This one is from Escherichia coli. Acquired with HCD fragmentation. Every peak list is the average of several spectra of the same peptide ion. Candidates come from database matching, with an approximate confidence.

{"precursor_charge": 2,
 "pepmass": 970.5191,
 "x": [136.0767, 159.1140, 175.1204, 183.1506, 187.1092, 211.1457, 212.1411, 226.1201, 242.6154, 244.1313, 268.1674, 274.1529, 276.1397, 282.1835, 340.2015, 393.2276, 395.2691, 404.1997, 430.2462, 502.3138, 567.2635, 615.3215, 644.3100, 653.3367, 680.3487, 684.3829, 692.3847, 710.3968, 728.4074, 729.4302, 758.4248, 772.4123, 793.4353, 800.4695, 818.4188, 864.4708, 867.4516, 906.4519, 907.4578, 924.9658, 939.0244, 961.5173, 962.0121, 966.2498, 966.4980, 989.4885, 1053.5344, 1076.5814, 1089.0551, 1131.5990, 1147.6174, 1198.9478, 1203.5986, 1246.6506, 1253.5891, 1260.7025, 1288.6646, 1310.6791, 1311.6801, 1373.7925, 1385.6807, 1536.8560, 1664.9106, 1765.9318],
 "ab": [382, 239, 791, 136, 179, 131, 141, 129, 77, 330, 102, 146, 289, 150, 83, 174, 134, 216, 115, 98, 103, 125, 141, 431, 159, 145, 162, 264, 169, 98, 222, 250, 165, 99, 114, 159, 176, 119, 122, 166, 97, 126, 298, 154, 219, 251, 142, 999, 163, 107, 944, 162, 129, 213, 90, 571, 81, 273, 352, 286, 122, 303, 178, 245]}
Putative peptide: M[Oxidation]KQYLIAPSILSADFAR
Estimated probability: 0.99
Modified residues: oxidation on M1
Molecular formula: C88H142N22O25S
Species: Escherichia coli
Fragment annotation:
- 1076.5814: y10+
- 1147.6174: y11+
- 175.1204: y1+
- 1260.7025: y12+
- 136.0767: imm(Y)
- 1536.8560: y14+
- 962.0121: parent-NH3++
- 276.1397: b2+
- 1373.7925: y13+
- 1765.9318: b16+
- 404.1997: b3+
- 1664.9106: y15+
- 393.2276: y3+
- 793.4353: b6+
- 680.3487: b5+
- 864.4708: b7+
- 282.1835: internal-IAP
- 212.1411: b2-CH4SO+
- 395.2691: internal-LIAP
- 961.5173: b8+
- 567.2635: b4+
- 800.4695: b7-CH4SO+
- 729.4302: b6-CH4SO+
- 340.2015: b3-CH4SO+